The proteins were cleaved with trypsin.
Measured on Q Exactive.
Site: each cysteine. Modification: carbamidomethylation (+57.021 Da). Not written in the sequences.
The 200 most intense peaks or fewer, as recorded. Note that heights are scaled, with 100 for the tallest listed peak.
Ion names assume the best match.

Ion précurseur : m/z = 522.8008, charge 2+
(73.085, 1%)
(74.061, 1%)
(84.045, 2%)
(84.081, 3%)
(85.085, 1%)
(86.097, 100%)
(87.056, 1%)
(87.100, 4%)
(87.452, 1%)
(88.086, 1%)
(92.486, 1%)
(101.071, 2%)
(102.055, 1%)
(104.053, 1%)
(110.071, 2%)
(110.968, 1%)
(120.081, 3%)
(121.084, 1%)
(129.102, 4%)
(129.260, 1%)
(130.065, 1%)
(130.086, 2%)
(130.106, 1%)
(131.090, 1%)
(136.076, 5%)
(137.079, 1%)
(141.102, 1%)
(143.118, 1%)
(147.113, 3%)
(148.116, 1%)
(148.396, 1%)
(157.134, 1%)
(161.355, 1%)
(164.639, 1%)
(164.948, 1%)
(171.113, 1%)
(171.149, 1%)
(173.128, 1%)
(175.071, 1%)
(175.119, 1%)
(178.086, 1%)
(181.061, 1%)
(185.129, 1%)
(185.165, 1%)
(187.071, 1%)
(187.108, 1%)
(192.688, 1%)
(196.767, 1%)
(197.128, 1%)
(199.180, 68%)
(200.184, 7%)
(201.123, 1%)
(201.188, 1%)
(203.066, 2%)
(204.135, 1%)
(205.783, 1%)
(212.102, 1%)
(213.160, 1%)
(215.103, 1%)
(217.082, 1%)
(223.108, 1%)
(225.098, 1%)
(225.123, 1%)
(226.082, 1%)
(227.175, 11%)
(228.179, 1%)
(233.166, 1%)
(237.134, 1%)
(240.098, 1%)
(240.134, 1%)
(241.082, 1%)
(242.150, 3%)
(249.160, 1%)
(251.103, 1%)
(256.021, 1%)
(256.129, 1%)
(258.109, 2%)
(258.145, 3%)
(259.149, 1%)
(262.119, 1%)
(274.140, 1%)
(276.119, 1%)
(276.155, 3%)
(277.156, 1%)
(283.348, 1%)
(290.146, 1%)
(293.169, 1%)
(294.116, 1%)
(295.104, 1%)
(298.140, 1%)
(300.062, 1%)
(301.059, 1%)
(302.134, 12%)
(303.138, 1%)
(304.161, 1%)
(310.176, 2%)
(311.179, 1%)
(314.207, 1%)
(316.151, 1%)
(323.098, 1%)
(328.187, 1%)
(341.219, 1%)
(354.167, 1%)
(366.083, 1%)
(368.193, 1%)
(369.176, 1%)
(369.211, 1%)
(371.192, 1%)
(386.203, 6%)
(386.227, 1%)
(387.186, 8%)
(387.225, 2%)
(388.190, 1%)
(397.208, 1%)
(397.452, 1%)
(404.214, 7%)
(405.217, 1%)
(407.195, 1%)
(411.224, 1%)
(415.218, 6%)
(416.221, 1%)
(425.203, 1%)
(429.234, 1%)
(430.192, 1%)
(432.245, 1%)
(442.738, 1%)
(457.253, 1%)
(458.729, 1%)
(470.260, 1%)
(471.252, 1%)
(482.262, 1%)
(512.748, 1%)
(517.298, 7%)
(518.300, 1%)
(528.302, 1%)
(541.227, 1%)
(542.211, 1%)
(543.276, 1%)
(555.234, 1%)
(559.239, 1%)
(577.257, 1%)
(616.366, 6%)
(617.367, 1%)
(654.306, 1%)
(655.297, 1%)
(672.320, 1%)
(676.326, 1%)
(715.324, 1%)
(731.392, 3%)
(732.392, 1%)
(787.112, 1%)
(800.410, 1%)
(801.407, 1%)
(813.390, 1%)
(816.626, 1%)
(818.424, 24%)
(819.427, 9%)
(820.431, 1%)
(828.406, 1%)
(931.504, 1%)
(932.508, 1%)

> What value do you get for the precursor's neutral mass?
1043.587 Da, from (m/z − 1.00728) × 2.

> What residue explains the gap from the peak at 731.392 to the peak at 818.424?
Taking the difference yields 87.032, in agreement with serine (S), residue mass 87.032.

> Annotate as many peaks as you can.
y1 +K	147.113
y2 +E	276.155
y3 +Q	404.214
y4 +I	517.298
y5 +V	616.366
y6 +D	731.392
y7 +S	818.424
y8 +I	931.504
b2 +LI	227.175
b3 +S	314.207
b4 +D	429.234
b5 +V	528.302
y1-H2O	129.102
y1-NH3	130.086
y2-H2O	258.145
y3-H2O	386.203
y3-NH3	387.186
y7-H2O	800.410
y8-H2O²⁺	457.253
b4-H2O	411.224
a2	199.180
int(IS-CO)	173.128
int(SD-CO)	175.071
int(VI-CO)	185.165
int(DV-CO)	187.108
int(IS)	201.123
int(SD)	203.066
int(VI)	213.160
int(DV)	215.103
int(QE-H2O)	240.098
int(IQ)	242.150
int(QE)	258.109
int(ISD-H2O)	298.140
int(SDV)	302.134
int(ISD)	316.151
int(DVI)	328.187
int(VIQ)	341.219
int(IQE)	371.192
int(ISDV)	415.218
int(VIQE)	470.260
imm E-H2O	84.045
imm K-NH3	84.081
imm L/I	86.097
imm Q	101.071
imm E	102.055
imm K-NH3 iso1	85.085
imm L/I iso1	87.100
y1-NH3 iso1	131.090
y1 iso1	148.116
a2 iso1	200.184
a2 iso2	201.188
b2 iso1	228.179
y2-H2O iso1	259.149
y2 iso1	277.156
int(SDV) iso1	303.138
y3-NH3 iso1	388.190
y3 iso1	405.217
int(ISDV) iso1	416.221
y4 iso1	518.300
y5 iso1	617.367
y6 iso1	732.392
y7 iso1	819.427
y7 iso2	820.431
y8 iso1	932.508

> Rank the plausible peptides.
LISDVIQEK
Confidence: 0.99